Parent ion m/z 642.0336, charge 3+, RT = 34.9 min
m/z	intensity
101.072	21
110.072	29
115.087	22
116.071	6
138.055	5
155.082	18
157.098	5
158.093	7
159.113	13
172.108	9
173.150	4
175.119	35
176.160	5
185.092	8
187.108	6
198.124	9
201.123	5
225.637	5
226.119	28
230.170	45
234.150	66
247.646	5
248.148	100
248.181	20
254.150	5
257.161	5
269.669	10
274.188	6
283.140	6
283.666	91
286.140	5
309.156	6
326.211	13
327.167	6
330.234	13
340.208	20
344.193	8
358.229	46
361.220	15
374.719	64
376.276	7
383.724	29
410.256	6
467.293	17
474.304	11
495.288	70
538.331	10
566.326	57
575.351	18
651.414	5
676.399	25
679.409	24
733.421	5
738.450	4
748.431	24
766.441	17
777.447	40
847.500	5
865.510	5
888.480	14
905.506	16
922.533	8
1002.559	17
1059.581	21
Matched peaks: 101.072 imm Q, 110.072 imm H, 155.082 internal GP, 157.098 internal VG, 158.093 y1-NH3, 159.113 internal SV-CO, 172.108 y3-H2O++, 175.119 y1, 187.108 internal SV, 198.124 internal PQ-CO, 201.123 internal LS, 226.119 internal PQ, 230.170 whole tag, 248.148 b2++, 254.150 internal VGP, 257.161 y2-NH3, 274.188 y2, 283.140 internal GPQ, 283.666 b3++, 309.156 internal PQT-H2O, 327.167 internal PQT, 330.234 a1, 340.208 b4++, 344.193 y3-NH3, 358.229 b1, 361.220 y3, 374.719 b5-H2O++, 383.724 b5++, 467.293 a2, 474.304 y4, 495.288 b2, 538.331 a3, 566.326 b3, 575.351 y5, 651.414 a4, 676.399 y6, 679.409 b4, 738.450 a5, 748.431 b5-H2O, 766.441 b5, 777.447 y7, 847.500 b6-H2O, 865.510 b6, 888.480 y8-NH3, 905.506 y8, 922.533 b7, 1002.559 y9, 1059.581 y10
Top candidate: [TMT6plex]-QHALSVGPQTTTLSVR 99%
Mods: a TMT 6/10/11-plex tag on the N-terminus
Monoisotopic mass: 1923.0741 Da
Precursor mass error: +2.5 ppm
Share of listed intensity explained: 85%
Bonds covered: 15 of 15
Source protein: Collagen alpha-1(XII) chain (COL12A1, Q99715)
Position in protein: 377-392
Organism: Homo sapiens

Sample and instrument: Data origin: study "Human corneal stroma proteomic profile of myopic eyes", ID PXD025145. The sample comes from Homo sapiens. Conditions of this sample: run type: fraction series; material: corneal stroma tissue (surgical lenticule); clinical group: myopia; tmt channels: low myopia (3 pools) and high myopia (3 pools); fraction: fraction 14. Digestion: trypsin. Fragmentation by HCD; spectra measured on Q Exactive.